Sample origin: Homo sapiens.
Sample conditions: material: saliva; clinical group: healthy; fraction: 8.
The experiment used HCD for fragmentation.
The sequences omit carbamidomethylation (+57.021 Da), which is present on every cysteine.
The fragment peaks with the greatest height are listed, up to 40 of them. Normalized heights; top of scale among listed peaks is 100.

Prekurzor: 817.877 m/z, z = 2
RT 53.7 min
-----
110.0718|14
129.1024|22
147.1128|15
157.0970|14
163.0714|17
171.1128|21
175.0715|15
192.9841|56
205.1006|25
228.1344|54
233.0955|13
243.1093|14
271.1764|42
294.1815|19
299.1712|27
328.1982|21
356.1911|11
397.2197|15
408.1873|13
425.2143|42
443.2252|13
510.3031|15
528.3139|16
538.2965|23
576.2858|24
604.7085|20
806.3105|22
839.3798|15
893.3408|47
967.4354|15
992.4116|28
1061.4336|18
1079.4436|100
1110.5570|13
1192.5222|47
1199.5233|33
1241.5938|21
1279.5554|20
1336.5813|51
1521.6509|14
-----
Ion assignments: y2 163.0714, y9 806.3105, y10 893.3408, y11 992.4116, y12 1079.4436, y13 1192.5222, y14 1279.5554, y15 1336.5813, y18 1521.6509, b2 171.1128, b3 228.1344, b4 299.1712, b5 356.1911, b6 443.2252, b13 1110.5570, b14 1241.5938, y12-18 1061.4336, b6-18 425.2143, b7-18 538.2965, a4 271.1764, a5 328.1982, int(SS) 175.0715, int(GGAG) 243.1093, imm. H 110.0718
Candidate: LGGAGSISVSHSGMGSSSG
Conf.: 99%
Modifications: none; Molecular formula: C64H107N21O27S; Explained intensity: 68%; Protein match: Keratin, type II cytoskeletal 2 oral (KRT76, Q01546); Protein positions: 585-603; Organism: Homo sapiens; Order not shown by the fragments: H11-G13, G15-S17, S18-G19